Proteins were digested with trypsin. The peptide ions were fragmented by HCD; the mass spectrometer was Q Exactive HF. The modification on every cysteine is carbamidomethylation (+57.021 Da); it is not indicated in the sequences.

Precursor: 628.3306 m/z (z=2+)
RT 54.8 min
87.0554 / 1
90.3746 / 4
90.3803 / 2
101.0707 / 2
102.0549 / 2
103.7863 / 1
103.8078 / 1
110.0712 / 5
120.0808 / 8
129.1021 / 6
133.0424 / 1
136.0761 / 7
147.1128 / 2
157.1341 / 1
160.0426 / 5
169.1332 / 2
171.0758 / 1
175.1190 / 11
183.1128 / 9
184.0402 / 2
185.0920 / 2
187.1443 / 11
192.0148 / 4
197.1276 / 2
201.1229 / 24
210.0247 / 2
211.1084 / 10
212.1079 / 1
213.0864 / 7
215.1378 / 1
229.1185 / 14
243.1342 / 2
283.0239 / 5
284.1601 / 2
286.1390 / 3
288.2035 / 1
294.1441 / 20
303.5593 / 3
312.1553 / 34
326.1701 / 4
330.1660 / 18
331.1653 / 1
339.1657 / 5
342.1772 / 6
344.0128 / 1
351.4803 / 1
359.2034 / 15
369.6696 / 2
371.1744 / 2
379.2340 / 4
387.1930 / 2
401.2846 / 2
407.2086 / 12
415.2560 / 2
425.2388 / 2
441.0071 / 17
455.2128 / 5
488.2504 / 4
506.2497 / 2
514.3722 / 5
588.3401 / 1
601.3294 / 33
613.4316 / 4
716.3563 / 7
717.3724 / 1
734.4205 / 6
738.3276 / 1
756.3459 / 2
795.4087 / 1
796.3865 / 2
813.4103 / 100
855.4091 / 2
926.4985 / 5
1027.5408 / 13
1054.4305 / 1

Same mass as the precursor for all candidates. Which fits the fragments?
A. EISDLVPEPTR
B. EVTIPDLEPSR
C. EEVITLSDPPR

B, which is EVTIPDLEPSR.

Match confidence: 99%
Fragment matches: 813.4103: y7, 312.1553: b3-H2O, 601.3294: y5, 201.1229: a2, 330.1660: b3, 359.2034: y3, 229.1185: b2, 1027.5408: y9, 407.2086: y7 2+, 187.1443: int. TI-CO, 175.1190: y1, 211.1084: b2-H2O, 716.3563: y6, 213.0864: int. PD, 342.1772: y3-NH3, 926.4985: y8, 455.2128: int. PDLE, 326.1701: int. IPD, 488.2504: y4, 243.1342: int. LE, 102.0549: a1, 185.0920: int. PS, 425.2388: b4-H2O, 197.1276: int. TI-H2O, 796.3865: y7-NH3, 215.1378: int. TI